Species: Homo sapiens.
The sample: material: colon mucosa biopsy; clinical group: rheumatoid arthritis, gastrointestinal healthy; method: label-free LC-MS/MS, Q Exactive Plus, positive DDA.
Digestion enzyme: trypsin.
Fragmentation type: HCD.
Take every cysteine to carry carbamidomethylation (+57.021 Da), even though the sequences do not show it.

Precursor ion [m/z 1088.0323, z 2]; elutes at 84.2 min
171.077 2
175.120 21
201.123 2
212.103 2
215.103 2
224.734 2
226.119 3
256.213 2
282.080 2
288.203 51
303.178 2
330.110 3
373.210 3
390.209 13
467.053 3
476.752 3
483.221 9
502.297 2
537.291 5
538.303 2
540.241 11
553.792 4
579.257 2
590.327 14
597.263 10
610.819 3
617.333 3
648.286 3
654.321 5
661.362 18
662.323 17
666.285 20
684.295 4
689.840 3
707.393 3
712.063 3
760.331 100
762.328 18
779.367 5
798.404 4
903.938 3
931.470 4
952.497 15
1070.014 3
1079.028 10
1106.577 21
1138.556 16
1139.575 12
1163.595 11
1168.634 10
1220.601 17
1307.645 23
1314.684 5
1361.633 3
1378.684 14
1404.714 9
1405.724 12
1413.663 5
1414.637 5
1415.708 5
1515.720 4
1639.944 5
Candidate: (-17.03)-QGLSGGGGSLASGGPGPGHASLSQR
Confidence: 99%
Other candidates: -
Formula: C89H143N31O33
Monoisotopic mass: 2174.0465 Da
Mass error: +1.7 ppm
Share of listed intensity explained: 43%
Backbone bonds with an ion: 16 of 24
Neutral mass: 2174.050 Da
Assigned peaks:
171.077 2 ?
175.120 21 y1
201.123 2 int LS
212.103 2 int GGP
215.103 2 ?
224.734 2 ?
226.119 3 ?
256.213 2 ?
282.080 2 ?
288.203 51 ?
303.178 2 y2
330.110 3 ?
373.210 3 ?
390.209 13 y3
467.053 3 ?
476.752 3 ?
483.221 9 b6
502.297 2 ?
537.291 5 ?
538.303 2 ?
540.241 11 b7
553.792 4 ?
579.257 2 b8-H2O
590.327 14 y5
597.263 10 b8
610.819 3 ?
617.333 3 ?
648.286 3 ?
654.321 5 y14²⁺
661.362 18 y6
662.323 17 ?
666.285 20 b9-H2O
684.295 4 b9
689.840 3 y15²⁺
707.393 3 ?
712.063 3 ?
760.331 100 ?
762.328 18 ?
779.367 5 b10-H2O
798.404 4 ?
903.938 3 y21²⁺
931.470 4 ?
952.497 15 y9
1070.014 3 ?
1079.028 10 precursor-H2O²⁺
1106.577 21 y11
1138.556 16 ?
1139.575 12 ?
1163.595 11 y12
1168.634 10 ?
1220.601 17 y13
1307.645 23 y14
1314.684 5 ?
1361.633 3 ?
1378.684 14 y15
1404.714 9 ?
1405.724 12 ?
1413.663 5 ?
1414.637 5 ?
1415.708 5 ?
1515.720 4 ?
1639.944 5 ?